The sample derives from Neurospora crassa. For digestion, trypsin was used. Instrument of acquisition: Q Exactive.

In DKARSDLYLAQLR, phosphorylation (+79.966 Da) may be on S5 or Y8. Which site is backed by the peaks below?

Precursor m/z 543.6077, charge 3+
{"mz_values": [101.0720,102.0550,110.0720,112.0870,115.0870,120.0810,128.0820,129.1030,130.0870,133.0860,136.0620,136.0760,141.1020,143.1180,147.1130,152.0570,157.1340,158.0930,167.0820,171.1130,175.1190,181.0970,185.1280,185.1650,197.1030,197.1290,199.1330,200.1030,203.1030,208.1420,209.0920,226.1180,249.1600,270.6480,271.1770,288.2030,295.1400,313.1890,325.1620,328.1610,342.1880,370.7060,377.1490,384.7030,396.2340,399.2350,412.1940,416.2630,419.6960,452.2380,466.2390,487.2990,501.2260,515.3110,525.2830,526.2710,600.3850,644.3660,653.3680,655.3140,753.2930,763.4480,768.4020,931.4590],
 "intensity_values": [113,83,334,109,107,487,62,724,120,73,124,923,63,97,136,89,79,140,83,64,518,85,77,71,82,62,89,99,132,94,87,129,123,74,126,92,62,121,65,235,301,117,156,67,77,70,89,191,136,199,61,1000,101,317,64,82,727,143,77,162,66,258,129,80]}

It is S5, and not Y8, that fits b(6)(2+) at 377.1490, b(6) at 753.2930 and y(6) at 763.4480. Modified at S5: DKARS[+79.9663]DLYLAQLR.

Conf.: firm
Ion assignments: 175.1190 y(1) | 288.2030 y(2) | 416.2630 y(3) | 487.2990 y(4) | 600.3850 y(5) | 763.4480 y(6) | 753.2930 b(6) | 377.1490 b(6)(2+) | 158.0930 y(1)-NH3 | 271.1770 y(2)-NH3 | 399.2350 y(3)-NH3 | 644.3660 y(11)-H3PO4(2+) | 226.1180 b(2)-H2O | 270.6480 b(5)-H3PO4(2+) | 655.3140 b(6)-H3PO4 | 328.1610 b(6)-H3PO4(2+) | 768.4020 b(7)-H3PO4 | 384.7030 b(7)-H3PO4(2+) | 931.4590 b(8)-H3PO4 | 466.2390 b(8)-H3PO4(2+) | 157.1340 internal-LA-CO | 185.1280 internal-LA | 200.1030 internal-AQ | 313.1890 internal-LAQ | 101.0720 imm(Q) | 112.0870 imm(R-NH3) | 136.0760 imm(Y)